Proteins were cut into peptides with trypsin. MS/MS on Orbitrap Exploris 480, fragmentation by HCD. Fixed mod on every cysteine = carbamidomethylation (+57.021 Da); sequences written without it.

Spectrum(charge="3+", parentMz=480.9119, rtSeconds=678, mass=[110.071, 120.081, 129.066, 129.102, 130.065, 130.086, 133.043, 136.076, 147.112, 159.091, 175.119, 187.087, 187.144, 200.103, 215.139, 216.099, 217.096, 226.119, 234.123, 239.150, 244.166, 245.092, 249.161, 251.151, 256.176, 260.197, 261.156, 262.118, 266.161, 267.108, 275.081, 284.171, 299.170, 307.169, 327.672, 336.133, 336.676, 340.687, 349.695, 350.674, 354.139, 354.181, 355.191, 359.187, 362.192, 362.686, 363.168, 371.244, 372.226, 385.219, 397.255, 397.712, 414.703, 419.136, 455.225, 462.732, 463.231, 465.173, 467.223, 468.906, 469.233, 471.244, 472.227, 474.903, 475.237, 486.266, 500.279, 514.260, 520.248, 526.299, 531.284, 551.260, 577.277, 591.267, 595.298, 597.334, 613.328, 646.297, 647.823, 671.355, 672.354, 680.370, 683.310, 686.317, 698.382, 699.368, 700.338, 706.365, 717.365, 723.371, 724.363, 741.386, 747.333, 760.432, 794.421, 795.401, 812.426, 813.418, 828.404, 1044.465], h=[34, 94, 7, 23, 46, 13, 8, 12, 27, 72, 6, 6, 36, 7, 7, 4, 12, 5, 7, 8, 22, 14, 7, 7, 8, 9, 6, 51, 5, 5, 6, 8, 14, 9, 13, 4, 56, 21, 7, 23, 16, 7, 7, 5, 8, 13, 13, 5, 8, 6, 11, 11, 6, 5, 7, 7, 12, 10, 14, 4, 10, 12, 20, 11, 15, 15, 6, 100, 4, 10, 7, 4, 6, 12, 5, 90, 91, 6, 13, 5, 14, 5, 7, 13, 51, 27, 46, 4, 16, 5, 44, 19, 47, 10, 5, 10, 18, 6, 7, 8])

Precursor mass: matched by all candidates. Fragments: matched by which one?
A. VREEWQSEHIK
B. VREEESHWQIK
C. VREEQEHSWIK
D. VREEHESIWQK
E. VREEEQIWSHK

The answer is A. b and y ions matched: 16 for A, 7 for B, 7 for C, 5 for D and 6 for E.

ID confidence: almost certain
Fragment matches: 110.071 immonium H, 120.081 b2-NH3++, 129.102 y1-H2O, 130.086 y1-NH3, 147.112 y1, 159.091 immonium W, 216.099 int. QS, 239.150 b2-NH3, 251.151 int. HI, 256.176 b2, 260.197 y2, 267.108 int. EH, 307.169 y5++, 350.674 b5++, 354.139 int. SEH, 362.192 y6-H2O++, 362.686 y6-NH3++, 385.219 b3, 397.255 y3, 414.703 b6++, 467.223 int. SEHI, 474.903 precursor-H2O+++, 475.237 precursor-NH3+++, 486.266 a4, 514.260 b4, 520.248 y8-NH3++, 526.299 y4, 591.267 b9++, 613.328 y5, 683.310 b5-NH3, 700.338 b5, 723.371 y6-H2O, 724.363 y6-NH3, 741.386 y6, 828.404 b6, 1044.465 b8